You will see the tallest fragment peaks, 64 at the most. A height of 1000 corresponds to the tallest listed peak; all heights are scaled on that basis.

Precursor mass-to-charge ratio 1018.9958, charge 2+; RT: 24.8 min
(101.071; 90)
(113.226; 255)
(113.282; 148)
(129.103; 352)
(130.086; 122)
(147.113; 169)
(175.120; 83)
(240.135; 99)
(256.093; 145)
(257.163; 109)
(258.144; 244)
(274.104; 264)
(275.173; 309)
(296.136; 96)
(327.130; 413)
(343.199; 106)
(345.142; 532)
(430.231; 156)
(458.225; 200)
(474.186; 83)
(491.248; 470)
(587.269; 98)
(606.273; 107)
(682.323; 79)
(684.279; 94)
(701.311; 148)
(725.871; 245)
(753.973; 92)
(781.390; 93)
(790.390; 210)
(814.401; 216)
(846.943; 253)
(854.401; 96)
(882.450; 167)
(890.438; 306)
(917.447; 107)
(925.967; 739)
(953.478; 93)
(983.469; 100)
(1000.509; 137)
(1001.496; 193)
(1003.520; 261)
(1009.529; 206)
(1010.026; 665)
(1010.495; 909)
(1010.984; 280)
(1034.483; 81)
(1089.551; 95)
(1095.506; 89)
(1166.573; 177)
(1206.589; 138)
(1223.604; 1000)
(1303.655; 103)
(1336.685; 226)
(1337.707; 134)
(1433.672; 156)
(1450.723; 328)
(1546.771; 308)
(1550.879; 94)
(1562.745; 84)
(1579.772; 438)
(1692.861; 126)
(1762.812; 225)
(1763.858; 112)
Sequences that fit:
1. ADSAIENLGYIRQDSEQK - 45%
2. ADSAIENIGYIRQDSEQK - 45%
Leucine and isoleucine cannot be told apart here.
Identified fragments, assuming the first: imm Q (101.071); y1-H2O (129.103); y1-NH3 (130.086); y1 (147.113); b3-H2O (256.093); y2-H2O (257.163); y2-NH3 (258.144); b3 (274.104); y2 (275.173); b4-H2O (327.130); b4 (345.142); a5 (430.231); b5 (458.225); y4 (491.248); b6 (587.269); y5 (606.273); b7-NH3 (684.279); b7 (701.311); y12(2+) (725.871); y13-H2O(2+) (781.390); y13(2+) (790.390); b8 (814.401); y14(2+) (846.943); b9-NH3 (854.401); y15(2+) (882.450); y7 (890.438); y16-NH3(2+) (917.447); y16(2+) (925.967); y17(2+) (983.469); y8 (1003.520); precursor-NH3(2+) (1010.495); b10 (1034.483); y9 (1166.573); y10-NH3 (1206.589); y10 (1223.604); b12 (1303.655); y11 (1336.685); y12 (1450.723); b14 (1546.771); y13-NH3 (1562.745); y13 (1579.772); y14 (1692.861); b16 (1762.812)

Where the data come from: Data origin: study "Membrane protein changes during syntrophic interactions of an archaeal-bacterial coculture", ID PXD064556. Species in the dataset: Nitratidesulfovibrio vulgaris str. Hildenborough and Methanococcus maripaludis S2. Sample conditions: treatment: monoculture; material: whole cells; medium: CCMA medium, anaerobic, 37 °C; time: stationary phase. Protease: trypsin. Instrument = Orbitrap Exploris 480; fragmentation = HCD.